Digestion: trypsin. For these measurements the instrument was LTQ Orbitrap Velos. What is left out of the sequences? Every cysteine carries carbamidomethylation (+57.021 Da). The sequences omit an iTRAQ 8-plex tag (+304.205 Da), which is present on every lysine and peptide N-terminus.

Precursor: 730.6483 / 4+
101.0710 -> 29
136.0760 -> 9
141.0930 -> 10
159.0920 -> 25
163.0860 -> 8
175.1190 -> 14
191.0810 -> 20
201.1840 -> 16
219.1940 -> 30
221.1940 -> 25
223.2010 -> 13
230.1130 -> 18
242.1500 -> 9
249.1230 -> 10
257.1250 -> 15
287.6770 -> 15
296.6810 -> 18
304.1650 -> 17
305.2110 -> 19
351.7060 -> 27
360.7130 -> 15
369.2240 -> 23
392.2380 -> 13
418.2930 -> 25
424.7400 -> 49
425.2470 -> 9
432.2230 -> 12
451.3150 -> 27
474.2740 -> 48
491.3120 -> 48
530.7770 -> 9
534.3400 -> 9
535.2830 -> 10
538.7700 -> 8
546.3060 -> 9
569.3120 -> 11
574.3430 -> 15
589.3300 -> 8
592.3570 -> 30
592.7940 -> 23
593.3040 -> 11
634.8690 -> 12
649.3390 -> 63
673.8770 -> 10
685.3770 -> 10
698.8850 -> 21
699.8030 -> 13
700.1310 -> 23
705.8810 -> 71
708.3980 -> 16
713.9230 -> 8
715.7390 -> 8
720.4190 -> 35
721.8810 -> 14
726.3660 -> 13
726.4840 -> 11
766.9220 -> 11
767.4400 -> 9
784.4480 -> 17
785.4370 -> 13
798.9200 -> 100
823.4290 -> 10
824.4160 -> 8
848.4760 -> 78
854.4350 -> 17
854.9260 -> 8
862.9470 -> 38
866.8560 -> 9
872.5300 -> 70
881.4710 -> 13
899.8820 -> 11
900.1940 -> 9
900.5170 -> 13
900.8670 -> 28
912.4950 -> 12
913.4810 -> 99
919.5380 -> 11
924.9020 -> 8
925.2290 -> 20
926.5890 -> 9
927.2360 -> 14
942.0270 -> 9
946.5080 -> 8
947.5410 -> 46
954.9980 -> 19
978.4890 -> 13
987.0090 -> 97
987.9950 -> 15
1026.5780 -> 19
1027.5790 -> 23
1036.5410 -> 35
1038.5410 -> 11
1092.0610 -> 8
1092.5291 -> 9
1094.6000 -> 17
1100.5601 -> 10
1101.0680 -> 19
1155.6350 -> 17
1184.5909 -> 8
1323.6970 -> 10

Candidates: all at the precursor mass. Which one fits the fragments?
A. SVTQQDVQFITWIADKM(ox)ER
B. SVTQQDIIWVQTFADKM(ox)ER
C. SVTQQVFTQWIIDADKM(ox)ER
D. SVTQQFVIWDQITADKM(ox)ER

Answer: C
The counts of b and y ions that match are 10 for A, 10 for B, 20 for C and 12 for D.

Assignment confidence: 99%
Interpreted peaks:
m/z 101.0710: immonium Q
m/z 159.0920: immonium W
m/z 175.1190: y1
m/z 230.1130: TQ internal
m/z 249.1230: FT internal
m/z 257.1250: QQ internal
m/z 304.1650: y2
m/z 305.2110: whole tag
m/z 392.2380: b1
m/z 491.3120: b2
m/z 535.2830: y6^2
m/z 574.3430: b3-18
m/z 592.3570: b3
m/z 592.7940: y7^2
m/z 649.3390: y8^2
m/z 673.8770: y9-64^2
m/z 705.8810: y9^2
m/z 720.4190: b4
m/z 766.9220: y10-64^2
m/z 798.9200: y10^2
m/z 824.4160: DKM(ox)E internal
m/z 848.4760: b5
m/z 854.4350: y11-17^2
m/z 862.9470: y11^2
m/z 881.4710: y12-64^2
m/z 913.4810: y12^2
m/z 947.5410: b6
m/z 978.4890: y13-17^2
m/z 987.0090: y13^2
m/z 1036.5410: y14^2
m/z 1092.0610: y15-17^2
m/z 1094.6000: b7
m/z 1100.5601: y15^2
m/z 1101.0680: y15^2 isotope
m/z 1184.5909: y7